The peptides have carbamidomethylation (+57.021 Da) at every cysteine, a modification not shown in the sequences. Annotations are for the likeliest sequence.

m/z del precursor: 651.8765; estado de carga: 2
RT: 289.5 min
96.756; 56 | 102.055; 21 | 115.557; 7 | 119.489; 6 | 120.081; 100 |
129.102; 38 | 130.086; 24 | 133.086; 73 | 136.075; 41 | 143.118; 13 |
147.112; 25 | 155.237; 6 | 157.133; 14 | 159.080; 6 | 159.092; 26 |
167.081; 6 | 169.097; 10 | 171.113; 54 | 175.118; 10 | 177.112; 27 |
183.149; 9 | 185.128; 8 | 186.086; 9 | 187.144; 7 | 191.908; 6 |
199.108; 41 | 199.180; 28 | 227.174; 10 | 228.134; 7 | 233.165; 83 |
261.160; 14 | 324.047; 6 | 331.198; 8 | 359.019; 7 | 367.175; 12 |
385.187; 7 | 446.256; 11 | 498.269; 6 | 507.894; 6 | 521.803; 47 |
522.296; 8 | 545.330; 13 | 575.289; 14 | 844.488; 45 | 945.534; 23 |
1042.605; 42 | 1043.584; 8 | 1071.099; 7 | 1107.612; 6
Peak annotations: 147.112 [y1], 446.256 [y4], 545.330 [y5], 844.488 [y7], 945.534 [y8], 1042.605 [y9], 521.803 [y9^2], 261.160 [b2], 129.102 [y1-18], 130.086 [y1-17], 233.165 [a2], 143.118 [internal VA-28], 171.113 [internal VA], 199.108 [internal PT], 367.175 [internal PTW-18], 385.187 [internal PTW], 498.269 [internal IPTW], 102.055 [imm E], 120.081 [imm F], 159.092 [imm W]
Leading candidate: FIPTWLVAVEK
Confidence: very high, 99%
Modifications: none
Chemical formula: C65H99N13O15
Monoisotopic mass: 1301.7384 Da
Cleavages seen: 6 of 10
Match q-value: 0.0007
Source protein: Uncharacterized protein (TRIADDRAFT_63110, B3RW74)
Location: 127-137
Measured neutral mass: 1301.738 Da

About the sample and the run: The sample under study is from Trichoplax sp. H2. The sample: material: whole animals. The sample was digested using trypsin. Instrument: Q Exactive; fragmentation: HCD.